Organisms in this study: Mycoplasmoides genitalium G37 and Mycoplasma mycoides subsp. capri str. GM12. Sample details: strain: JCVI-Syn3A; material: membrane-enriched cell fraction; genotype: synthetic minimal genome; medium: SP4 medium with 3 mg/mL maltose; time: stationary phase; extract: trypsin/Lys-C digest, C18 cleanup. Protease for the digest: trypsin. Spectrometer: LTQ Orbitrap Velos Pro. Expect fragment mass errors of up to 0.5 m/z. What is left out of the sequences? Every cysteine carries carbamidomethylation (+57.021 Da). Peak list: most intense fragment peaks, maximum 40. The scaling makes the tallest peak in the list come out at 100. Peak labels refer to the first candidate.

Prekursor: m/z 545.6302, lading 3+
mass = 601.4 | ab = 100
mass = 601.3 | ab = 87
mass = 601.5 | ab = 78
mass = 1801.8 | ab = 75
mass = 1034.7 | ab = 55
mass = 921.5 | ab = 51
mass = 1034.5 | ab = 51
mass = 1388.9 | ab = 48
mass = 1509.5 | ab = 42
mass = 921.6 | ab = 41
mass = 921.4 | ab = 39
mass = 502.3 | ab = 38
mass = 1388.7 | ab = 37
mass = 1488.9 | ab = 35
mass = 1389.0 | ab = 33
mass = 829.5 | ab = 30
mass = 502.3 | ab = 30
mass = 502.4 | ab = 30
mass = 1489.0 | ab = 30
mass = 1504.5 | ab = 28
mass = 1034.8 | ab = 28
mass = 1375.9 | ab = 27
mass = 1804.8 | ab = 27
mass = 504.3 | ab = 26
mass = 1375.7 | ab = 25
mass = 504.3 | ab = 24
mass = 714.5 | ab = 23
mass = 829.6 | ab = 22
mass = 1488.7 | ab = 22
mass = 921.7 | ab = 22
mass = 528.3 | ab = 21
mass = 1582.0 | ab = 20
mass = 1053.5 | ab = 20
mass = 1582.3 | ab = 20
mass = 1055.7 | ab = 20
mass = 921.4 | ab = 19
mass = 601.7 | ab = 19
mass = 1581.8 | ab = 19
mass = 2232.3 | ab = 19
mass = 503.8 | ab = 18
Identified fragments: y4 (502.3), y5 +V (601.4), y6 +I (714.5), y7 +D (829.5), y13 (1388.9), b5 (504.3), b9 (921.5), b10 +I (1034.7), b13 +VNQ (1375.9), b14 +L (1488.9)
Interpretation: VFGSISSQDIVNQLK - firm
Bonds covered: 8 of 14; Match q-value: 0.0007; Source protein: Large ribosomal subunit protein bL9 (rplI, Q6MS27); Residues whose order the peaks leave open: V1-F2, G3-I5, S6-Q8, N12-Q13